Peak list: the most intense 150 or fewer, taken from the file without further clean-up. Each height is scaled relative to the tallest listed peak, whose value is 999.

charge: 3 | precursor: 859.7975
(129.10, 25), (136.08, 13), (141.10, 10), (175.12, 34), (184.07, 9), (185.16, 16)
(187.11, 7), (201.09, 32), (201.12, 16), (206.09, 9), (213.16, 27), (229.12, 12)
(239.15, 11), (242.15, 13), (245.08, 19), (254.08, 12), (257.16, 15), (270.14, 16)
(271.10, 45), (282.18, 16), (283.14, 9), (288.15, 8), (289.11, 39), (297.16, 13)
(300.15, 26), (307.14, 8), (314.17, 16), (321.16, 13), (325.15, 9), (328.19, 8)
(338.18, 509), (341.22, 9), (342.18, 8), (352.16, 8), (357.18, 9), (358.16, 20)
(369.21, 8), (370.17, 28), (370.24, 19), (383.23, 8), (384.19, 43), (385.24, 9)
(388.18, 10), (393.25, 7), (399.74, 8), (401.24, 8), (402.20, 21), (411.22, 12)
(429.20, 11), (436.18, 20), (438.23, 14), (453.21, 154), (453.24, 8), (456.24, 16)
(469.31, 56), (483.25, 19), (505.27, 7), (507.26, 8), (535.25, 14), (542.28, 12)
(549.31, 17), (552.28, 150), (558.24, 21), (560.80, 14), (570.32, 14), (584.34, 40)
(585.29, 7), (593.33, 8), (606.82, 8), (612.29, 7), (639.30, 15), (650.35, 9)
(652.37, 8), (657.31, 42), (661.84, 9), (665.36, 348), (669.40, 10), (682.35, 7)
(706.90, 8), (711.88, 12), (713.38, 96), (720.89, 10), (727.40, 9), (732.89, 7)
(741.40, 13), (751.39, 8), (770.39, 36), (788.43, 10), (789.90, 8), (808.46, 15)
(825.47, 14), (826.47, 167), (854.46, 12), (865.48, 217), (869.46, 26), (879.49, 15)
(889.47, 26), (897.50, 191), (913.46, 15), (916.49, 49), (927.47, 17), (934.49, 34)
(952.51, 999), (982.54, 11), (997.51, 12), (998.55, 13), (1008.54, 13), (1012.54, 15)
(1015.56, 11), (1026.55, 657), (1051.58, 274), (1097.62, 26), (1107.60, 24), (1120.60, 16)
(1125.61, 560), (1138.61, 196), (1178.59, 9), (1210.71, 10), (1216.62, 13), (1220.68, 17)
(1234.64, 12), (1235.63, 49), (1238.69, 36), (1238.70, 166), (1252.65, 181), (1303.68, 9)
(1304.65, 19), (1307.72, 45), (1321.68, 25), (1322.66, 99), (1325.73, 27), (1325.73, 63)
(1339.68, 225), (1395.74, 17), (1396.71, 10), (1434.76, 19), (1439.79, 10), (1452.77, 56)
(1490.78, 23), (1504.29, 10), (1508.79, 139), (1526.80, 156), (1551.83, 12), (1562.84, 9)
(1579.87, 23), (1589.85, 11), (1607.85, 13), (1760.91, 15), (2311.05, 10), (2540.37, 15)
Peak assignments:
m/z 175.12: y1
m/z 338.18: y2
m/z 453.21: y3
m/z 552.28: y4
m/z 665.36: y5
m/z 865.48: y7
m/z 952.51: y8
m/z 1051.58: y9
m/z 1138.61: y10
m/z 1252.65: y11
m/z 1339.68: y12
m/z 1452.77: y13
m/z 1551.83: y14
m/z 257.16: b2
m/z 370.24: b3
m/z 469.31: b4
m/z 584.34: b5
m/z 713.38: b6
m/z 826.47: b7
m/z 897.50: b8
m/z 1026.55: b9
m/z 1125.61: b10
m/z 1238.70: b11
m/z 1325.73: b12
m/z 1526.80: b14
m/z 1120.60: b21 2+
m/z 321.16: y2-NH3
m/z 436.18: y3-NH3
m/z 535.25: y4-NH3
m/z 934.49: y8-H2O
m/z 560.80: y10-H2O 2+
m/z 1234.64: y11-H2O
m/z 1235.63: y11-NH3
m/z 1321.68: y12-H2O
m/z 1322.66: y12-NH3
m/z 1434.76: y13-H2O
m/z 1216.62: y22-NH3 2+
m/z 239.15: b2-H2O
m/z 808.46: b7-H2O
m/z 879.49: b8-H2O
m/z 1008.54: b9-H2O
m/z 1107.60: b10-H2O
m/z 1220.68: b11-H2O
m/z 1307.72: b12-H2O
m/z 711.88: b13-NH3 2+
m/z 1508.79: b14-H2O
m/z 1607.85: b15-H2O
m/z 998.55: a9
m/z 1097.62: a10
m/z 1210.71: a11
m/z 185.16: LV-CO internal
m/z 187.11: SV internal
m/z 201.09: AE internal
m/z 201.12: LS internal
m/z 213.16: LV internal
m/z 229.12: EV internal
m/z 242.15: QL internal
m/z 245.08: DE internal
m/z 270.14: VST-H2O internal
m/z 271.10: SNS-H2O internal
m/z 288.15: VST internal
m/z 289.11: SNS internal
m/z 300.15: AEV internal
m/z 314.17: EIA internal
m/z 328.19: LVD internal
m/z 341.22: QLV internal
m/z 358.16: DEI internal
m/z 388.18: SNSV internal
m/z 401.24: STVI internal
m/z 402.20: LSNS internal
m/z 429.20: DEIA internal
m/z 456.24: QLVD internal
m/z 136.08: immonium Y
Peptide call: KQLVDEIAEVLSNSVSTVIVDYR
ID confidence: 0.99
Next best: n/a
Molecular formula: C113H189N29O39 | Monoisotopic mass: 2576.3697 Da | Mass error: +0.4 ppm | Intensity explained: 86%

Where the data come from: The material is from Staphylococcus aureus. The sample: extract: insoluble protein fraction, trypsin digest. Digestion of the proteins employed trypsin. Data acquired on Q Exactive.